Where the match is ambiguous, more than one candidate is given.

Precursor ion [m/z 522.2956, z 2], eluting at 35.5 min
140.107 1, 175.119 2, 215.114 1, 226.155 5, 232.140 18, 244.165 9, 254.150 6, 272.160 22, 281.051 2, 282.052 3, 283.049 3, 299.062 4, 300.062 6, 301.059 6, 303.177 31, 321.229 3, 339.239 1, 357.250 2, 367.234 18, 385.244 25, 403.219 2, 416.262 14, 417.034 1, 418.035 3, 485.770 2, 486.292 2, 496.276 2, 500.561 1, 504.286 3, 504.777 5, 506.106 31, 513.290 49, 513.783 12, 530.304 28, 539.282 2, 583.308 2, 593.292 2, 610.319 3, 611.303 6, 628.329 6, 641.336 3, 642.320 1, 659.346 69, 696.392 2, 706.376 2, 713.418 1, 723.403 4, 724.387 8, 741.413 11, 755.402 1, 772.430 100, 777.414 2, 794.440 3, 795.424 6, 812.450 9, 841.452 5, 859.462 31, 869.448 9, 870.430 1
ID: [Propionyl]-KSIENLAGR
Match confidence: uncertain
Other candidates: K[Propionyl]SIENLAGR - uncertain
These differ only in where the modification sits.
Protein match: Small ribosomal subunit protein eS8 (rps8e, A0A060HMZ5) | Neutral mass: 1042.577 Da
Peaks accounted for for the first candidate: 772.430 = y7 | 659.346 = y6 | 513.290 = precursor-H2O^2 | 303.177 = y3 | 859.462 = y8 | 530.304 = y5 | 385.244 = b3 | 272.160 = b2 | 232.140 = y2 | 367.234 = b3-H2O | 416.262 = y4 | 513.783 = precursor-NH3^2 | 741.413 = b6 | 812.450 = b7 | 244.165 = a2 | 724.387 = b6-NH3 | 795.424 = b7-NH3 | 254.150 = b2-H2O | 611.303 = b5-NH3 | 628.329 = b5 | 841.452 = y8-H2O | 723.403 = b6-H2O | 794.440 = b7-H2O | 610.319 = b5-H2O | 641.336 = y6-H2O | 175.119 = y1 | 496.276 = b4-H2O | 357.250 = a3 | 755.402 = y7-NH3 | 642.320 = y6-NH3 | 215.114 = y2-NH3 | 713.418 = a6

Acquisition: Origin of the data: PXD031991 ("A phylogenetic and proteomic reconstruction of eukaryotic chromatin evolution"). Comparative proteomics of histones and chromatin proteins across eukaryotes and archaea, to map histone post-translational modifications and reconstruct chromatin evolution. Histones were acid-extracted from diverse species and analysed by LC-MS/MS; this deposit holds a single run from Acanthamoeba castellanii. Sample details: organism: Acanthamoeba castellanii; extract: acid-extracted histones. enzyme=trypsin. Mass spectrometer: Orbitrap Fusion Lumos. Fragmentation method: CID.